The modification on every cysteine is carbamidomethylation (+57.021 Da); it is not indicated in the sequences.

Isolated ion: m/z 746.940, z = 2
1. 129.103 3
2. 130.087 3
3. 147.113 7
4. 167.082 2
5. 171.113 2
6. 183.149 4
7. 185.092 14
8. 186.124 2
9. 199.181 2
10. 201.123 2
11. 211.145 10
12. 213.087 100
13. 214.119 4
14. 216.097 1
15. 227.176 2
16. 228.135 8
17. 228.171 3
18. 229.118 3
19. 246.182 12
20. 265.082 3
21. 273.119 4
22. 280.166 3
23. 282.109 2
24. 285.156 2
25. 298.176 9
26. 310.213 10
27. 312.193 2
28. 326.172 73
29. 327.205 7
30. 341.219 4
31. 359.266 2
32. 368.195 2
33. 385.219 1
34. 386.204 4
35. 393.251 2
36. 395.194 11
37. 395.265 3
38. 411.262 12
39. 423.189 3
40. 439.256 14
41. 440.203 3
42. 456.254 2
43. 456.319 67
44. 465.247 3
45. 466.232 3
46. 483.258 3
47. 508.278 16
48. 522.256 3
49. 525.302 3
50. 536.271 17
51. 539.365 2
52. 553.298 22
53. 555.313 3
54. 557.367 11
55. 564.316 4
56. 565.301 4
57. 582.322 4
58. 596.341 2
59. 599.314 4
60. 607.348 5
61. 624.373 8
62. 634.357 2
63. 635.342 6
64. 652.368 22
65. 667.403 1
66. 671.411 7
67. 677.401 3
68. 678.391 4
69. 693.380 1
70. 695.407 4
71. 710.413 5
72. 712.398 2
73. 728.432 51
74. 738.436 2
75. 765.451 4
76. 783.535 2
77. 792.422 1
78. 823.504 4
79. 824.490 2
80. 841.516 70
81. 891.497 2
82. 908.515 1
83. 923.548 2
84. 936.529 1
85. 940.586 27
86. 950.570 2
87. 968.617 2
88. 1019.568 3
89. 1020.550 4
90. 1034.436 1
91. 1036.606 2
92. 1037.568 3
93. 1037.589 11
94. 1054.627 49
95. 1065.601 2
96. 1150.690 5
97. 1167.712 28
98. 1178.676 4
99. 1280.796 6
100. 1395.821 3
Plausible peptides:
1. PDILNVIGNTPLVK (99%)
Elemental formula: C68H117N17O20; Explained intensity: 82%; Cleavages seen: 13 of 13; Protein: Cystathionine beta-synthase (LOC113504890, A0A7E5WSQ6); Cleavage: one end was not made by the enzyme
Ions assigned:
mz,ion
129.10,y1-H2O
130.09,y1-NH3
147.11,y1
171.11,IG internal
183.15,PL-CO internal
185.09,a2
186.12,NV-CO internal
199.18,IL-CO internal
201.12,DI-CO internal
211.15,PL internal
213.09,b2
214.12,NV internal
216.10,NT internal
227.18,IL internal
228.14,LN internal
228.17,y2-H2O
229.12,DI internal
246.18,y2
273.12,GNT internal
285.16,IGN internal
298.18,a3
310.21,PLV internal
312.19,TPL internal
326.17,b3
327.21,LNV internal
341.22,ILN internal
359.27,y3
386.20,IGNT internal
411.26,a4
439.26,b4
456.32,y4
525.30,a5
536.27,b5-NH3
553.30,b5
557.37,y5
624.37,a6
634.36,b6-H2O
635.34,b6-NH3
652.37,b6
671.41,y6
728.43,y7
765.45,b7
823.50,y8-H2O
824.49,y8-NH3
841.52,y8
940.59,y9
1037.57,b10
1054.63,y10
1150.69,y11-NH3
1167.71,y11
1280.80,y12
1395.82,y13

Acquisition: Species listed for the study: Spodoptera frugiperda and Trichoplusia ni. The sample: strain: High Five; material: cells; extract: tryptic peptides, high pH reversed-phase prefractionated; method: MaxQuant Andromeda peak list, HCD FTMS. The peptides come from proteins digested with trypsin. Fragment peaks have been charge-reduced to 1+ wherever their charge could be determined.